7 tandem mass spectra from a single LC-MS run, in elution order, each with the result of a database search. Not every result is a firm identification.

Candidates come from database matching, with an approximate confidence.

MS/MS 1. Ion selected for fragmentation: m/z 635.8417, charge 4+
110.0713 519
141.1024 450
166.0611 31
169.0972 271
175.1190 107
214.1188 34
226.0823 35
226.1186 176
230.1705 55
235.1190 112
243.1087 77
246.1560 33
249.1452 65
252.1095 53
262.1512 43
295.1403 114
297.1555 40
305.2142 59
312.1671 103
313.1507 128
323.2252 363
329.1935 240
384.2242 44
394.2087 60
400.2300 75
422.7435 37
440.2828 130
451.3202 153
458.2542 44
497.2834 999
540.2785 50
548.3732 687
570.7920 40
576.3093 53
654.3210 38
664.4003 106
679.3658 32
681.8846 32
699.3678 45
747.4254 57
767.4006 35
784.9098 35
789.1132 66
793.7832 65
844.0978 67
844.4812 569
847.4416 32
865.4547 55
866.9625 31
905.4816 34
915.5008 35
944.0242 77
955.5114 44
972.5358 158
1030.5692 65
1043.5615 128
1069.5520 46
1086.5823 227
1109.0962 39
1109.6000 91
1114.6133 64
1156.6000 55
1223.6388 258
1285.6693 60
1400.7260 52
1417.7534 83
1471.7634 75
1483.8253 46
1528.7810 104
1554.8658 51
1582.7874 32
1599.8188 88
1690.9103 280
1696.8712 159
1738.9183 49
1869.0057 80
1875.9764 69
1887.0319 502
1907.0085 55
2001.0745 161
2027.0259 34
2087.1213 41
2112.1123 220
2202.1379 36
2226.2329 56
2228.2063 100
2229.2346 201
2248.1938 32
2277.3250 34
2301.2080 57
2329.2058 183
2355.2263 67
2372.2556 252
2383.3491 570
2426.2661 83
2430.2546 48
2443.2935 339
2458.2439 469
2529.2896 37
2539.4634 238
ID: [+304.2071]-PAGSVQNPVYHNQPLHPAPGR
ID confidence: 0.98
Not ruled out: none close
Molecular formula: C107[13C]7H175N33[15N]2O31
Matched intensity: 31%
Interpreted peaks: y(5)+ = 497.2834; b(6)+ = 844.4812; Imm-H = 110.0713; y(11)+ = 1223.6388; y(3)+ = 329.1935; y(10)+ = 1086.5823; int. APG = 226.1186; b(13)+ = 1696.8712; y(9)+ = 972.5358; y(1)+ = 175.1190; y(3)-NH3+ = 312.1671; y(4)+ = 400.2300; y(5)++ = 249.1452; intact tag = 305.2142; y(7)+ = 747.4254; b(15)+ = 1907.0085; y(10)-NH3+ = 1069.5520; y(9)-NH3+ = 955.5114; y(8)++ = 422.7435; b(12)++ = 784.9098; b(16)-NH3+ = 2027.0259

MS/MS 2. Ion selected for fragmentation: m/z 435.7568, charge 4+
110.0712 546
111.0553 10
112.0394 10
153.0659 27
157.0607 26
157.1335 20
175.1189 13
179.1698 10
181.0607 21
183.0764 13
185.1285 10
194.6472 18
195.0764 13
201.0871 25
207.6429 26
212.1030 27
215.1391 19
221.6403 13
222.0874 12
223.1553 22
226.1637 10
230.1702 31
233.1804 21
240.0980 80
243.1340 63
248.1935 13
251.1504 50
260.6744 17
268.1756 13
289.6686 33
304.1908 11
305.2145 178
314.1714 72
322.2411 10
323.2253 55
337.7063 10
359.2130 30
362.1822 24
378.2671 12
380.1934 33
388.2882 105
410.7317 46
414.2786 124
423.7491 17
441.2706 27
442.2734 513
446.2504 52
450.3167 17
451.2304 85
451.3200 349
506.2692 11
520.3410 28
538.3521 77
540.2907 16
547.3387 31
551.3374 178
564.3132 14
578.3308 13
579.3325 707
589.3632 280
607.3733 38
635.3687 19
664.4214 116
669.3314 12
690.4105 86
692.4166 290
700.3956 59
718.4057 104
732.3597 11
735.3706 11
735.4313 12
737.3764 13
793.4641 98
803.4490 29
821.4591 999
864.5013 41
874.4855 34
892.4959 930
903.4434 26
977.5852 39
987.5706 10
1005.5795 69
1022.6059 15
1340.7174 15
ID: [+304.2071]-HHLEALQS[-18.0106]SK[+304.2071]
ID confidence: 0.75
Not ruled out: [+304.2071]-HHLEALQSS[-18.0106]K[+304.2071] - 0.10
Protein match: Amphiphysin (Amph, O08838)
Interpreted peaks for the first candidate: b(4)+ = 821.4591; b(5)+ = 892.4959; b(2)+ = 579.3325; Imm-H = 110.0712; b(1)+ = 442.2734; y(1)+ = 451.3200; b(3)+ = 692.4166; y(3)-H2O+ = 589.3632; intact tag = 305.2145; a(2)+ = 551.3374; a(1)+ = 414.2786; a(3)+ = 664.4214; y(4)-NH3+ = 718.4057; a(4)+ = 793.4641; int. HLEA = 451.2304; y(2)+ = 538.3521; int. LEA = 314.1714; b(6)+ = 1005.5795; int. LE = 243.1340; int. HL = 251.1504; a(5)+ = 864.5013; a(6)+ = 977.5852; y(3)+ = 607.3733; b(5)-H2O+ = 874.4855; int. HLE = 380.1934; y(4)-H2O++ = 359.2130; b(4)-H2O+ = 803.4490; y(2)-H2O+ = 520.3410; int. S[-18.0106]S = 157.0607; int. EA = 201.0871; int. HLE-H2O = 362.1822; int. HL-CO = 223.1553; int. AL-CO = 157.1335; int. LE-CO = 215.1391; y(2)-H2O++ = 260.6744; b(1)++ = 221.6403; int. EA-H2O = 183.0764; y(4)+ = 735.4313; y(3)++ = 304.1908; y(1)++ = 226.1637; int. AL = 185.1285; b(6)-H2O+ = 987.5706; b(3)-H2O++ = 337.7063

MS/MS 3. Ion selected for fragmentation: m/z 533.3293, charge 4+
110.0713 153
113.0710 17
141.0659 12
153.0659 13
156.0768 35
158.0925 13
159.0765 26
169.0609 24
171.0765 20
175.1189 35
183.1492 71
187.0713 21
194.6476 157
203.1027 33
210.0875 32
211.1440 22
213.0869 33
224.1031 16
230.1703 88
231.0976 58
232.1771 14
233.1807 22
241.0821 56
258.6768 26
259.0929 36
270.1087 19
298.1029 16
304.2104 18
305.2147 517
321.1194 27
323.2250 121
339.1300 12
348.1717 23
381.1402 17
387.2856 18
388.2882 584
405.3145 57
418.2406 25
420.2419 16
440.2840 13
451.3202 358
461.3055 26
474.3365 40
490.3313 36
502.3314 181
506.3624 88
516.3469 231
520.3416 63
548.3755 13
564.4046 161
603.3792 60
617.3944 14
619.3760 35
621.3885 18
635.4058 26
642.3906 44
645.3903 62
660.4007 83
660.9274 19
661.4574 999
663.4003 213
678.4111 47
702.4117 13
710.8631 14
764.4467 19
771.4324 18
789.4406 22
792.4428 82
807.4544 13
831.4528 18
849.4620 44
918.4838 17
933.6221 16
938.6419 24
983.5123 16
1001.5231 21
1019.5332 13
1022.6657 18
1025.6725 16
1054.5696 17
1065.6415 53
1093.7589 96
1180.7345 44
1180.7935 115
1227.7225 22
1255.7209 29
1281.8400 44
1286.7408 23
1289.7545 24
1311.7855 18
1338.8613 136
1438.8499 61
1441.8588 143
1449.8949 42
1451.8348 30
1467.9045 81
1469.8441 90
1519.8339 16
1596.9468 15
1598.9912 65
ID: [+304.2071]-KTEEGTSK[+304.2071]PLK[+304.2071]
ID confidence: 0.90
Not ruled out: K[+304.2071]TEEGTSK[+304.2071]PLK[+304.2071] - 0.05
Molecular formula: C76[13C]21H167N17[15N]6O28
Matched intensity: 65%
Protein match: Inositol 1,4,5-trisphosphate-gated calcium channel ITPR1 (Itpr1, P29994)
Interpreted peaks for the first candidate: y(3)+ = 661.4574; intact tag = 305.2147; y(1)+ = 451.3202; b(2)-H2O+ = 516.3469; b(3)+ = 663.4003; int. SK[+304.2071]-H2O = 502.3314; y(2)+ = 564.4046; a(8)+ = 1441.8588; y(7)+ = 1338.8613; y(5)+ = 1180.7935; y(4)+ = 1093.7589; b(8)+ = 1469.8441; a(2)+ = 506.3624; b(4)+ = 792.4428; y(8)+ = 1467.9045; int. PL-CO = 183.1492; int. SK[+304.2071] = 520.3416; b(3)-H2O+ = 645.3903; int. TSK[+304.2071]-H2O = 603.3792; int. TE = 231.0976; a(1)+ = 405.3145; int. EE-H2O = 241.0821; int. GTSK[+304.2071] = 678.4111; y(6)+ = 1281.8400; b(5)+ = 849.4620; y(8)-H2O+ = 1449.8949; int. EE = 259.0929; int. TE-H2O = 213.0869; int. TE-CO = 203.1027; b(8)-H2O+ = 1451.8348; int. GT = 159.0765; a(3)+ = 635.4058; b(2)-H2O++ = 258.6768; int. EG-H2O = 169.0609; int. PL = 211.1440; int. EG = 187.0713; y(7)-H2O++ = 660.9274; a(4)+ = 764.4467; b(5)-H2O+ = 831.4528; int. TSK[+304.2071] = 621.3885; y(9)+ = 1596.9468; int. SK[+304.2071]P = 617.3944; b(7)-H2O+ = 1019.5332; int. GT-H2O = 141.0659

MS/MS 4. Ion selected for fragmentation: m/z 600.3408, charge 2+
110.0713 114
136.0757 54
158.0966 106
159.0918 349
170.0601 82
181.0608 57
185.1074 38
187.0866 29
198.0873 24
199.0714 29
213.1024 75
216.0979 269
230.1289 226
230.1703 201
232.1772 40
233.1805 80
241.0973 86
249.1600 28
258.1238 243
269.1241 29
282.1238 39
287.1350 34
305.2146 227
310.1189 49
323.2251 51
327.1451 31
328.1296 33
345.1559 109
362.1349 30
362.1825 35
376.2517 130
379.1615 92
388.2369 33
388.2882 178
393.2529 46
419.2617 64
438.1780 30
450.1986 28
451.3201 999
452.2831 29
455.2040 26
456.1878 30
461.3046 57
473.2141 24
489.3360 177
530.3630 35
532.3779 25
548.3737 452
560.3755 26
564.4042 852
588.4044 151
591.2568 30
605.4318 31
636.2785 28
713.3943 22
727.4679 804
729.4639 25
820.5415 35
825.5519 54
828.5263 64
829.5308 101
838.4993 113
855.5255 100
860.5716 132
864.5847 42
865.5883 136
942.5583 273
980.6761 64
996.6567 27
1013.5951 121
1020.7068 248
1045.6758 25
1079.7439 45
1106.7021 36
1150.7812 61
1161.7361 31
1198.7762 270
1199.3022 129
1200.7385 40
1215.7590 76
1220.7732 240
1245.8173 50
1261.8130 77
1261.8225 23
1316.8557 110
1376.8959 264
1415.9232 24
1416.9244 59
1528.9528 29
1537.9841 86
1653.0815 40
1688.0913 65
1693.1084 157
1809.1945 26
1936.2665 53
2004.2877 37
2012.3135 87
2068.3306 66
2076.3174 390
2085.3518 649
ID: WASQYLK[+304.2071]
ID confidence: 0.99
Not ruled out: none close
Molecular formula: C51[13C]7H87N11[15N]2O14
Matched intensity: 40%
Protein match: Endoplasmic reticulum resident protein 29 (Erp29, P52555)
Interpreted peaks: y(1)+ = 451.3201; y(2)+ = 564.4042; y(3)+ = 727.4679; Imm-W = 159.0918; y(5)+ = 942.5583; b(2)+ = 258.1238; intact tag = 305.2146; a(2)+ = 230.1289; y(6)+ = 1013.5951; y(4)-NH3+ = 838.4993; b(3)+ = 345.1559; y(4)+ = 855.5255; int. SQY = 379.1615; Imm-Y = 136.0757; int. ASQ = 287.1350; b(3)-H2O+ = 327.1451; b(4)-NH3+ = 456.1878; int. ASQ-H2O = 269.1241; int. ASQY = 450.1986; b(5)+ = 636.2785; b(4)-H2O+ = 455.2040; b(4)+ = 473.2141

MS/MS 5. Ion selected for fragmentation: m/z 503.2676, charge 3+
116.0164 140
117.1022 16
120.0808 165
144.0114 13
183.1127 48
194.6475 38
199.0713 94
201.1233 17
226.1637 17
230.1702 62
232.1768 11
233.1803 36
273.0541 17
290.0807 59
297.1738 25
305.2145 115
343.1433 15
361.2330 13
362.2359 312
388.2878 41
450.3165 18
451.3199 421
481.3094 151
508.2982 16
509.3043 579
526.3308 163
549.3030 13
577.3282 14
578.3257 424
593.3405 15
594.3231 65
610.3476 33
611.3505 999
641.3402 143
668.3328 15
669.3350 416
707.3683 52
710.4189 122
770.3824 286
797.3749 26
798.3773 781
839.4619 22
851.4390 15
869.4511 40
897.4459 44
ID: [+304.2071]-GFC[+57.0215]EVC[+57.0215]K[+304.2071]
ID confidence: 0.99
Not ruled out: none close
Molecular formula: C53[13C]14H108N12[15N]4O18S2
Matched intensity: 78%
Protein match: Prosaposin (Psap, P10960)
Interpreted peaks: y(2)+ = 611.3505; b(4)+ = 798.3773; b(2)+ = 509.3043; y(1)+ = 451.3199; b(3)+ = 669.3350; b(1)+ = 362.2359; a(4)+ = 770.3824; Imm-F = 120.0808; a(2)+ = 481.3094; a(3)+ = 641.3402; y(3)+ = 710.4189; intact tag = 305.2145; y(2)-NH3+ = 594.3231; int. C[+57.0215]E = 290.0807; b(5)+ = 897.4459; a(5)+ = 869.4511; y(4)+ = 839.4619; y(1)++ = 226.1637; y(2)-H2O+ = 593.3405

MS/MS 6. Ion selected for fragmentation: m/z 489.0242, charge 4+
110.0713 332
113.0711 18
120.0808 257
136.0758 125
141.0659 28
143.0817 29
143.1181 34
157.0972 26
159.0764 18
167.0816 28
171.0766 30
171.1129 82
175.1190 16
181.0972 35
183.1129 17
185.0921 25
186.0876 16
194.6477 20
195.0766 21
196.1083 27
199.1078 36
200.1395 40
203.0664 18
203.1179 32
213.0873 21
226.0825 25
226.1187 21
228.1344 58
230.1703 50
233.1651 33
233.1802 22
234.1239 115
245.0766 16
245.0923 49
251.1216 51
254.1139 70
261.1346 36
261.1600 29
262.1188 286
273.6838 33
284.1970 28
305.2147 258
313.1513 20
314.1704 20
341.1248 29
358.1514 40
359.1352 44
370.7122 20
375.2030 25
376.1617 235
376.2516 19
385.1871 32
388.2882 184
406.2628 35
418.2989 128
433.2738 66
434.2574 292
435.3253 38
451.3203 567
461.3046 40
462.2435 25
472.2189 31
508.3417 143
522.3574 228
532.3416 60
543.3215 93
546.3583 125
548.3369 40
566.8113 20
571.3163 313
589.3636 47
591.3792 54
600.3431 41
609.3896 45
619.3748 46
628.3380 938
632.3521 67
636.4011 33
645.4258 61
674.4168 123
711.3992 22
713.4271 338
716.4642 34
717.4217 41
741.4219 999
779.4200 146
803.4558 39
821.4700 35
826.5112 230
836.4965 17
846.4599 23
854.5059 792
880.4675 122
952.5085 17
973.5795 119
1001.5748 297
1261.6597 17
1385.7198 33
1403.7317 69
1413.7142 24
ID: [+304.2071]-EHGLIFMET[-18.0106]SAK[+304.2071]
ID confidence: 0.80
Not ruled out: [+304.2071]-EHGLIFMETS[-18.0106]AK[+304.2071] - 0.05; anything else - 0.15
Interpreted peaks for the first candidate: b(4)+ = 741.4219; b(3)+ = 628.3380; b(5)+ = 854.5059; y(1)+ = 451.3203; a(4)+ = 713.4271; Imm-H = 110.0713; b(2)+ = 571.3163; b(6)+ = 1001.5748; b(1)+ = 434.2574; intact tag = 305.2147; Imm-F = 120.0808; a(5)+ = 826.5112; y(2)+ = 522.3574; y(4)-H2O+ = 674.4168; a(6)+ = 973.5795; a(2)+ = 543.3215; int. GL = 171.1129; y(3)-H2O+ = 591.3792; y(3)+ = 609.3896; a(3)+ = 600.3431; y(5)-H2O+ = 803.4558; y(5)+ = 821.4700; a(1)+ = 406.2628; int. GL-CO = 143.1181; int. IF-CO = 233.1651; int. T[-18.0106]S = 171.0766; int. T[-18.0106]S-CO = 143.0817; int. IF = 261.1600; int. GLI = 284.1970; int. SA-H2O = 141.0659; int. ET[-18.0106]-CO = 185.0921; b(10)-H2O+ = 1413.7142; int. ET[-18.0106] = 213.0873; int. ET[-18.0106]-H2O = 195.0766; b(7)++ = 566.8113; int. SA = 159.0764; b(5)-H2O+ = 836.4965; y(6)+ = 952.5085; b(8)+ = 1261.6597

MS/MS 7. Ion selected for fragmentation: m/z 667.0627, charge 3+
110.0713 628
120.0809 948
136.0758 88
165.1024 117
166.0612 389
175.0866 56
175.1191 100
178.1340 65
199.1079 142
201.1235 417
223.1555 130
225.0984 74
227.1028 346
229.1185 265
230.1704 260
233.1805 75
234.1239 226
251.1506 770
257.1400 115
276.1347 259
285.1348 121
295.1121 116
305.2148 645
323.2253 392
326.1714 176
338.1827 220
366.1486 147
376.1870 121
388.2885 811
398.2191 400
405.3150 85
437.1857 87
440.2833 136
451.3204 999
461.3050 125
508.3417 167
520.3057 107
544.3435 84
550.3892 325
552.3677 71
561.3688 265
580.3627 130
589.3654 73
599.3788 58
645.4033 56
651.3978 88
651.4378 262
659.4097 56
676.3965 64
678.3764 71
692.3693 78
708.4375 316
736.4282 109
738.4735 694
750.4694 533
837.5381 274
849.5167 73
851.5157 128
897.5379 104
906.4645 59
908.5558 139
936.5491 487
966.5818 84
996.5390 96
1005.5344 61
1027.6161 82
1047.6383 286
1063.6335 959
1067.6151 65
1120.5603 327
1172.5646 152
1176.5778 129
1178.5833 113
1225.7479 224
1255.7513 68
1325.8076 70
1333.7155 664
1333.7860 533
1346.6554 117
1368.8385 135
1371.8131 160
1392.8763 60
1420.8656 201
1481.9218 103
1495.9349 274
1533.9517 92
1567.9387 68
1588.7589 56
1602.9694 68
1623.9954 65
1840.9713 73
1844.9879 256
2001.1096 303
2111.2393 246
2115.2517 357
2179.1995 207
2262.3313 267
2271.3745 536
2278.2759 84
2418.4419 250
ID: DLFQK[+304.2071]PEVSTVK[+304.2071]
ID confidence: 0.99
Not ruled out: none close
Molecular formula: C79[13C]14H153N17[15N]4O26
Matched intensity: 33%
Protein match: Heat shock 70 kDa protein 12A (Hspa12a, A0A8I6A691)
Interpreted peaks: y(1)+ = 451.3204; y(7)+ = 1063.6335; Imm-F = 120.0809; y(4)+ = 738.4735; intact tag = 305.2148; b(5)+ = 936.5491; a(2)+ = 201.1235; y(2)+ = 550.3892; int. FQK[+304.2071] = 708.4375; y(5)+ = 837.5381; y(8)+ = 1495.9349; b(2)+ = 229.1185; y(3)+ = 651.4378; int. PEV = 326.1714; a(5)+ = 908.5558; b(3)+ = 376.1870; y(6)+ = 966.5818; y(9)+ = 1623.9954; int. K[+304.2071]PE = 659.4097

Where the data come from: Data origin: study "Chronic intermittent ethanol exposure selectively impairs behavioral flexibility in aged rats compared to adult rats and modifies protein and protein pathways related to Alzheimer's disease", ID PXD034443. The origin of the sample is Rattus norvegicus. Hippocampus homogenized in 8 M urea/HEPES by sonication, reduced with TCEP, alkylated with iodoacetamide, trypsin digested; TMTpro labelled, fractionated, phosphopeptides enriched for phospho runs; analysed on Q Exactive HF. Conditions of this sample: material: hippocampus; time: young adult (8 weeks old at start); tmt mix: ethanol gavage and water gavage rats; fraction: 5. The proteins underwent trypsin digestion. Acquired on Q Exactive HF.